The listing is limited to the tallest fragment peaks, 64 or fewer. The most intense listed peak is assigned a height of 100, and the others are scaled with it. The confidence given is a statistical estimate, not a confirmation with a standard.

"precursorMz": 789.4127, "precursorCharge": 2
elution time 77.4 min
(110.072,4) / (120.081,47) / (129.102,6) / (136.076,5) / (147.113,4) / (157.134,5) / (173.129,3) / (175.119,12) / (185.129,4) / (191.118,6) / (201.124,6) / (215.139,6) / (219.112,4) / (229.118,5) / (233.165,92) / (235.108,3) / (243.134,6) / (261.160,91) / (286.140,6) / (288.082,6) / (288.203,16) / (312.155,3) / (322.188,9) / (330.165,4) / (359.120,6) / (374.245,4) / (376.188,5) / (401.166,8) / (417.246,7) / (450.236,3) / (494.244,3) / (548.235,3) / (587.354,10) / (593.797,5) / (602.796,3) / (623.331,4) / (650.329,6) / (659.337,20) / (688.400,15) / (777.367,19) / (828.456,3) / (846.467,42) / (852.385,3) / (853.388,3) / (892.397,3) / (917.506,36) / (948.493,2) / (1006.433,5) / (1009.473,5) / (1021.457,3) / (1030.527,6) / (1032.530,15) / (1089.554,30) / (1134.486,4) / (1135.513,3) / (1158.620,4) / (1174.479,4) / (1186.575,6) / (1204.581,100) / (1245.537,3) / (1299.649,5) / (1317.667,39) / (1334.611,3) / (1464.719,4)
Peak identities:
175.12  y1 +R
288.20  y2 +I
417.25  y3 +E
587.35  y5 +GL
688.40  y6 +T
846.47  y8 +GT
917.51  y9 +A
1032.53  y10 +D
1089.55  y11 +G
1204.58  y12 +D
602.80  y12^2
1317.67  y13 +I
659.34  y13^2
261.16  b2 +IF
374.25  b3 +I
828.46  y8-H2O
1186.58  y12-H2O
1299.65  y13-H2O
650.33  y13-H2O^2
233.17  a2
201.12  internal ID-CO
215.14  internal LE-CO
229.12  internal ID
243.13  internal LE
286.14  internal IDG
288.08  internal DGD
359.12  internal DGDA
376.19  internal FID
401.17  internal IDGD
120.08  Imm-F
Putative IDs: {"IFIDGDAGTTGLEIR": "99%"}
Modified residues: none; Monoisotopic mass: 1576.8097 Da; Precursor mass error: +0.7 ppm; Backbone bonds with an ion: 11 of 14; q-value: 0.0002; Neutral mass: 1576.811 Da; Order not shown by the fragments: I1-F2, G8-T9, G11-L12

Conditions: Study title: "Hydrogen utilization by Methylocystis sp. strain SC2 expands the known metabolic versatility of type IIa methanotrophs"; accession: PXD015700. Organism(s): Methylocystis hydrogenophila. Sample conditions: strain: SC2; material: cells. The proteins underwent trypsin digestion. Spectrometer: Q Exactive.